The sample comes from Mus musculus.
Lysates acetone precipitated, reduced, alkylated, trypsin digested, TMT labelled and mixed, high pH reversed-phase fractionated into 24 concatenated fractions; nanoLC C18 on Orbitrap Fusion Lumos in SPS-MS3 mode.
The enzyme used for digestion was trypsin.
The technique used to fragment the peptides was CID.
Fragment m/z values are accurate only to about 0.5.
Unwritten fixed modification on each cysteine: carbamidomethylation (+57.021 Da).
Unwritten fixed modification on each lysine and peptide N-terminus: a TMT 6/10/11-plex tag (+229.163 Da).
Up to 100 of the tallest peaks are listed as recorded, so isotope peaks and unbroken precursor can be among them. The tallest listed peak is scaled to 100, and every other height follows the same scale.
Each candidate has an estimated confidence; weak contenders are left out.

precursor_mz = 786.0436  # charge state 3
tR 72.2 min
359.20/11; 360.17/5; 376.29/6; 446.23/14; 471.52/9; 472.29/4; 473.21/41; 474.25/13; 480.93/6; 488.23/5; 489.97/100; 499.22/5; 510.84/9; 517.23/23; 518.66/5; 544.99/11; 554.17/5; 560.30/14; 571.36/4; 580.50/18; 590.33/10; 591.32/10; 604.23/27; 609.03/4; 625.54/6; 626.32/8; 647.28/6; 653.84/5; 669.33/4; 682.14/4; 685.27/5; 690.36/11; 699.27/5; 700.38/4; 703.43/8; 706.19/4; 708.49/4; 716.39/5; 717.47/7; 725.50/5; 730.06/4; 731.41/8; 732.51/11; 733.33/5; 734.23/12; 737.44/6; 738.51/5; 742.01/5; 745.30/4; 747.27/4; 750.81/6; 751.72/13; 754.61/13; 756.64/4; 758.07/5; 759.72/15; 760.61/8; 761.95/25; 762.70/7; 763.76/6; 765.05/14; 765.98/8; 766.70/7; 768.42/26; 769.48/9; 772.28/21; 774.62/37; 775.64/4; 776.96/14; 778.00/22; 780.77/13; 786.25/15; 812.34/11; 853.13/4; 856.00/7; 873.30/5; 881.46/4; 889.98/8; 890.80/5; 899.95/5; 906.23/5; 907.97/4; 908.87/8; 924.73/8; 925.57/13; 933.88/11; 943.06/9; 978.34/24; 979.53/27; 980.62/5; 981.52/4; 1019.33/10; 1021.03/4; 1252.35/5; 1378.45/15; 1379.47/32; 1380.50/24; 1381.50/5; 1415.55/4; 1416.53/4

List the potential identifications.
DCLCQLCAQPM(ox)SSSPK
ID confidence: firm, 99%
Other contenders: none in contention

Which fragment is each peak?
376.29 = y1+ | 473.21 = y2+ | 560.30 = y3+ | 647.28 = y4+ | 734.23 = y5+ | 881.46 = y6+ | 978.34 = y7+ | 489.97 = y7++ | 669.33 = y10++ | 906.23 = b5+ | 1019.33 = b6+ | 1378.45 = b9+ | 780.77 = y12-H2O++ | 474.25 = y2+ isotope

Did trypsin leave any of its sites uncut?
None were missed.

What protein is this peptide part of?
Actin-binding LIM protein 1 (Ablim1, Q8K4G5), residues 203 to 218; the same sequence is also encoded elsewhere (other genes: 1).

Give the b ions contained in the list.
b5, b6 and b9.

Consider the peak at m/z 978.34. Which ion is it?
m/z 978.34 is identified as y7+, representing the last 7 residues (PMSSSPK), charge 1+.